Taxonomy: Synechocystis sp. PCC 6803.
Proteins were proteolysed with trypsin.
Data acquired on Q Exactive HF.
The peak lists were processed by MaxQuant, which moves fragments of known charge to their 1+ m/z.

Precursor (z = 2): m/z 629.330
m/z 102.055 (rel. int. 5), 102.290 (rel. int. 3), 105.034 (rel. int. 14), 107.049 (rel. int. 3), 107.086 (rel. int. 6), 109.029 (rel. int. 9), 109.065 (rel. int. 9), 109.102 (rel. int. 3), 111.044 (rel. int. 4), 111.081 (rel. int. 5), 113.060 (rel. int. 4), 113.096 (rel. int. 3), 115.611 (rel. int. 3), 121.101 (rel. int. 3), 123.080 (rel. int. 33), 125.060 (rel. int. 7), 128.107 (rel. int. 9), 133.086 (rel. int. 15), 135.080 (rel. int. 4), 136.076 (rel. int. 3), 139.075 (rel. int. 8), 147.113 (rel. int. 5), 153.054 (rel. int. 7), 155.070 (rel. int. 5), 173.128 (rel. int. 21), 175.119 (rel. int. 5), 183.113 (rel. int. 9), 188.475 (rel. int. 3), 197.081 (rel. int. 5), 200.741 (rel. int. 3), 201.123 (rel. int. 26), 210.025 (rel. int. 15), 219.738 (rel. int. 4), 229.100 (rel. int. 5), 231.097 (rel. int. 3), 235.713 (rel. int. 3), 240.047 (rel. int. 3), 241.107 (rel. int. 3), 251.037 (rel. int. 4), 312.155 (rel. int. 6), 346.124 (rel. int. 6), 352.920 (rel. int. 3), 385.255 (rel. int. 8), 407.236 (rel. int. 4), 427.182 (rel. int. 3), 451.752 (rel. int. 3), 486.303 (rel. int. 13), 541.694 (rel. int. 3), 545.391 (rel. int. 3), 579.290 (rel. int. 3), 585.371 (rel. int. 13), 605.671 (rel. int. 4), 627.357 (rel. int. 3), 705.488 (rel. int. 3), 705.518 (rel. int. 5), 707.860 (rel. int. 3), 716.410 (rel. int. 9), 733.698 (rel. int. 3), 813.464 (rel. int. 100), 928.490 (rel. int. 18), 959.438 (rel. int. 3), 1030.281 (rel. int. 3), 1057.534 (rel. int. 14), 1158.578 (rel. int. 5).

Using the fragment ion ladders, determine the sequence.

For precursor m/z 629.330 and charge 2+: neutral mass 1256.645 Da.

y ions: C-terminus first, starting mass water plus a proton (19.018):
y1 175.119: +156.101 = R
y3 385.255: +210.136 = a gap that could be L/I + P
y4 486.303: +101.048 = T
y5 585.371: +99.068 = V
y6 716.410: +131.039 = M
y7 813.464: +97.054 = P
y8 928.490: +115.026 = D
y9 1057.534: +129.044 = E
y10 1158.578: +101.044 = T
Intact peptide (MH+) less the final y ion: 99.07 = V

Result: VTEDPMVT(210.136 Da)R, incomplete where a mass is shown.

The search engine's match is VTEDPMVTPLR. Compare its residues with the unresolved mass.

Gap 210.136 -> PL (210.137)
The whole peptide comes to 1256.643 Da, against 1256.645 measured.

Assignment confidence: 0.99
Explained peaks:
ion	m/z
imm. E	102.055
a2	173.128
y1	175.119
b2-18	183.113
b2	201.123
internal PM	229.100
internal TE	231.097
b3-18	312.155
internal TED	346.124
y3	385.255
y7^2	407.236
b4-18	427.182
y4	486.303
y5	585.371
y6	716.410
y7	813.464
y8	928.490
y9	1057.534
y10	1158.578